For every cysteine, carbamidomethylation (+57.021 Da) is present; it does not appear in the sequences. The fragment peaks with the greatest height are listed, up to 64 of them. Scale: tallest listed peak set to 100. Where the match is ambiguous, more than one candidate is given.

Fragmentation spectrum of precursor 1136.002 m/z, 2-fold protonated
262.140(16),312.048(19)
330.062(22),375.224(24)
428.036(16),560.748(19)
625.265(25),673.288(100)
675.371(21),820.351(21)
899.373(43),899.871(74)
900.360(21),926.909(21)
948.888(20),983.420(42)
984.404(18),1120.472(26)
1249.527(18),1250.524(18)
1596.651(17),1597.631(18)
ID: TREGNDFYHEMTDSNVIDK (prob. 99%)
Matched intensity: 78% | Backbone bonds with an ion: 9 of 18 | Protein's organism: Klebsiella pneumoniae | Neutral mass: 2269.989 Da
Labelled peaks: 673.288 b6; 899.871 b15^2+ isotope; 899.373 b15^2+; 983.420 b8; 1120.472 b9; 625.265 b10^2+; 375.224 y3; 675.371 y6; 820.351 b7; 948.888 b16^2+; 560.748 b9^2+; 1250.524 b10 isotope; 1249.527 b10; 1596.651 b13; 262.140 y2

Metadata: The sample was obtained from Klebsiella pneumoniae. Sample conditions: extract: phosphopeptide enrichment. Proteolysis: trypsin. MS instrument: TripleTOF 5600.